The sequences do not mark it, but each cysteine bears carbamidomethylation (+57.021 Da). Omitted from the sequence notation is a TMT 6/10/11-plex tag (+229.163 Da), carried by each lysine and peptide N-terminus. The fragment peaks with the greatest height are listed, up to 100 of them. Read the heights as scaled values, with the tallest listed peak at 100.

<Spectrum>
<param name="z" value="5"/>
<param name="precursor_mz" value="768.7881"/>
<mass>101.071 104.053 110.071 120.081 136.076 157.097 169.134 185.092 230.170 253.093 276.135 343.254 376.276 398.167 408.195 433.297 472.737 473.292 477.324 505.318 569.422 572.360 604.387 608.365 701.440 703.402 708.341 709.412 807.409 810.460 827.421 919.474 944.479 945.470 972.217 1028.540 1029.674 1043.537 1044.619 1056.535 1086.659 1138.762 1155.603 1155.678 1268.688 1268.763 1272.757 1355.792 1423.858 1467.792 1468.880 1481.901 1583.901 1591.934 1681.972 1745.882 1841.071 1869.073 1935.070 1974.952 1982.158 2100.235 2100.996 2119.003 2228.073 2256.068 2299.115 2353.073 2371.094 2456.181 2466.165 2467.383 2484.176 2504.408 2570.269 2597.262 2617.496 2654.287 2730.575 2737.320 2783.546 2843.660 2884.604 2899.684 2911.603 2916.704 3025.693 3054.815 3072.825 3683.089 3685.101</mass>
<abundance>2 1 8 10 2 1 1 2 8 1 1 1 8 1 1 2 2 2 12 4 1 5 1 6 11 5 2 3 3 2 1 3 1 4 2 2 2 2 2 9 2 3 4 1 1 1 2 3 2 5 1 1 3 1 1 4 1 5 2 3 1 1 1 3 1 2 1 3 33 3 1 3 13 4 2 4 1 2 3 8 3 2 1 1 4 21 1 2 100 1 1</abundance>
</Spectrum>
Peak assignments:
m/z 101.071: immonium Q
m/z 104.053: immonium M
m/z 110.071: immonium H
m/z 120.081: immonium F
m/z 136.076: immonium Y
m/z 230.170: tag ion
m/z 376.276: y1
m/z 477.324: y2
m/z 608.365: y3
m/z 709.412: y4
m/z 810.460: y5
m/z 1029.674: b5
m/z 1467.792: b8
m/z 1745.882: b10
m/z 1974.952: b12
m/z 2100.996: b14-H2O
m/z 2119.003: b14
m/z 2228.073: a15
m/z 2256.068: b15
m/z 2353.073: b16-H2O
m/z 2371.094: b16
m/z 2456.181: a17
m/z 2466.165: b17-H2O
m/z 2484.176: b17
m/z 2597.262: b18
m/z 2654.287: b19
m/z 2737.320: b20-H2O
Match: TIKVECYDYDNDGSHDLIGTFQTTMTK
Certainty: almost certain
PTMs: only the fixed ones; Formula: C159[13C]12H266N37[15N]3O55S2; Calculated monoisotopic mass: 3838.9002 Da; Precursor mass error: +1.0 ppm; Matched intensity: 37%; Backbone bonds with an ion: 15 of 26; From protein: Copine-3 (CPNE3, O75131); Location: 209-235; Taxon: Homo sapiens; Neutral mass: 3838.904 Da

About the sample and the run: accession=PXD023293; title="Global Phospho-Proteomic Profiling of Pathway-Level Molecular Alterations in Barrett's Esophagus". The sample under study is from Homo sapiens. Conditions of this sample: material: esophageal biopsy; multiplexed: Barrett's esophagus, paired adjacent normal and non-Barrett's control biopsies. The digest was prepared with trypsin. The data come from Q Exactive HF-X. Fragments with a clear isotope pattern were recalculated as singly charged ions.